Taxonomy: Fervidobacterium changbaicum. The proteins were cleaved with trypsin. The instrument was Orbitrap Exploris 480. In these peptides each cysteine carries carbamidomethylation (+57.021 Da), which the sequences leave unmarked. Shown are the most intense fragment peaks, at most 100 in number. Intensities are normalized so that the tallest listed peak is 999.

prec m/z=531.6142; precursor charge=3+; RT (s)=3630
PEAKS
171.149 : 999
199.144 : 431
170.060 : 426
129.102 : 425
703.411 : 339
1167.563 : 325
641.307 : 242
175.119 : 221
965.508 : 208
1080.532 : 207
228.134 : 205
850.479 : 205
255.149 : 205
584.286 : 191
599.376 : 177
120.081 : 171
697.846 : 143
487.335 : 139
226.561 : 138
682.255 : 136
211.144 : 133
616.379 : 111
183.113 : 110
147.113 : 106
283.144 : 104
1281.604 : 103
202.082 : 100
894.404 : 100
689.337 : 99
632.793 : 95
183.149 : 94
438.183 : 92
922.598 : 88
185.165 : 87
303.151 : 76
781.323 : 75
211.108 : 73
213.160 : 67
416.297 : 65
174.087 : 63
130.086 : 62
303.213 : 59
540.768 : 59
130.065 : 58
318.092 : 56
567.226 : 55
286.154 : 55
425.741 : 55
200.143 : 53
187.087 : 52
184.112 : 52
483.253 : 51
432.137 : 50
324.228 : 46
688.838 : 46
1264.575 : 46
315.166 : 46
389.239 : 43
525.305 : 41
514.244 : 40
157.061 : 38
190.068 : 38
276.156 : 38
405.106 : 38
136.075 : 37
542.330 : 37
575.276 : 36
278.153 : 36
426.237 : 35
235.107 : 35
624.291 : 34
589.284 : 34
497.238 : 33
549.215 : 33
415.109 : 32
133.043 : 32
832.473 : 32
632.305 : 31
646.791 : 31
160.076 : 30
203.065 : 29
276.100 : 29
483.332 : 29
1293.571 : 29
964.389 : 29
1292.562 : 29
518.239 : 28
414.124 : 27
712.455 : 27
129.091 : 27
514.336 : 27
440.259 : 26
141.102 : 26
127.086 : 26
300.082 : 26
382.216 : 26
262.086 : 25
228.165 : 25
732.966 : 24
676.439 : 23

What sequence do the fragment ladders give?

The uncharged mass of the precursor at m/z 531.6142 (3+) is 1591.821 Da.

Beginning at water plus a proton (19.018), read the y ions from the C-terminus:
y1 175.119: +156.101 = R
y2 303.213: +128.094 = K
y3 416.297: +113.084 = L/I
y4 487.335: +71.038 = A
y5 616.379: +129.044 = E
y6 703.411: +87.032 = S
y7 850.479: +147.068 = F
y8 965.508: +115.029 = D
y9 1080.532: +115.024 = D
y10 1167.563: +87.031 = S
y11 1281.604: +114.041 = N
Step from the last y ion to MH+: 311.22 = a gap that this step does not resolve

These singly charged ions give only part of the sequence: [311.22]NSDDFSEALKR. Each L may be isoleucine.

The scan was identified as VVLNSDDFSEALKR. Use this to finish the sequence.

Gap 311.22 -> VVL (311.221)
Calculated mass 1591.821 Da; observed 1591.821 Da.

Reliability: 99%
Explained peaks: 120.081 imm(F) | 171.149 a2 | 174.087 int(NS-28) | 175.119 y1 | 185.165 int(VL-28) | 199.144 b2 | 200.143 y3-17^2+ | 202.082 int(NS) | 203.065 int(SD) | 213.160 int(VL) | 228.134 int(LN) | 235.107 int(FS) | 300.082 int(SDD-18) | 303.213 y2 | 315.166 int(LNS) | 318.092 int(SDD) | 416.297 y3 | 425.741 y7^2+ | 432.137 int(NSDD) | 483.253 y8^2+ | 487.335 y4 | 540.768 y9^2+ | 575.276 y10-18^2+ | 584.286 y10^2+ | 616.379 y5 | 632.305 y11-18^2+ | 632.793 y11-17^2+ | 641.307 y11^2+ | 688.838 y12-18^2+ | 689.337 y12-17^2+ | 697.846 y12^2+ | 703.411 y6 | 832.473 y7-18 | 850.479 y7 | 965.508 y8 | 1080.532 y9 | 1167.563 y10 | 1264.575 y11-17 | 1281.604 y11